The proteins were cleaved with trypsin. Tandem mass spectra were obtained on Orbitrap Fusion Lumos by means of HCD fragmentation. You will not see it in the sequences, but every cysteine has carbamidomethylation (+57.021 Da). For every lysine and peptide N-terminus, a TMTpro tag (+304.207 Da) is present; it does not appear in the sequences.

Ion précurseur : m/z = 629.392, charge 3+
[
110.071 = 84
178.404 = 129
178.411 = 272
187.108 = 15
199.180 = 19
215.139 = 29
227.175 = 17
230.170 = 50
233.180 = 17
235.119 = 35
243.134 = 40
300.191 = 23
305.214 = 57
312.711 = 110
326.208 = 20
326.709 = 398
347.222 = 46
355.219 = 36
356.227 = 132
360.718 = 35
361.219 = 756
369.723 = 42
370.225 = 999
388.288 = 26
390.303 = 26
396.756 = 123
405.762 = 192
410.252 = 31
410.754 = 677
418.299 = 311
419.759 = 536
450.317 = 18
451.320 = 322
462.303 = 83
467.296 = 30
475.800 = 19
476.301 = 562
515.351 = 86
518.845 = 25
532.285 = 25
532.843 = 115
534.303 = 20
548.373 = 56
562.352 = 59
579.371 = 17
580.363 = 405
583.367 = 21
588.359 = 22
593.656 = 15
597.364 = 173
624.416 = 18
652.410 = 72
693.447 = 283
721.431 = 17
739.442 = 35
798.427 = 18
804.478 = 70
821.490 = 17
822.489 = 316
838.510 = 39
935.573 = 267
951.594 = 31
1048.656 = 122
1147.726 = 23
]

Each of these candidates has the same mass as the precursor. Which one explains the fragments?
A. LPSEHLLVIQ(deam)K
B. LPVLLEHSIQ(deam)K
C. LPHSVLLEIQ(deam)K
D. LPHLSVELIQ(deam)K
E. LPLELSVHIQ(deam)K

C
Ion matches (b and y): 8 for A, 7 for B, 19 for C, 12 for D and 7 for E.

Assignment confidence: almost certain
Fragment ions: 451.320: y1, 580.363: y2, 693.447: y3, 822.489: y4, 935.573: y5, 1048.656: y6, 1147.726: y7, 418.299: b1, 515.351: b2, 652.410: b3, 326.709: b3^2, 739.442: b4, 370.225: b4^2, 838.510: b5, 419.759: b5^2, 951.594: b6, 476.301: b6^2, 532.843: b7^2, 597.364: b8^2, 562.352: y2-18, 804.478: y4-18, 721.431: b4-18, 361.219: b4-18^2, 410.754: b5-18^2, 467.296: b6-18^2, 588.359: b8-18^2, 390.303: a1, 624.416: a3, 187.108: int. SV, 199.180: int. LL-28, 215.139: int. LE-28, 227.175: int. LL, 235.119: int. PH, 243.134: int. LE, 300.191: int. SVL, 534.303: int. PHSVL, 110.071: H immonium, 305.214: cleaved tag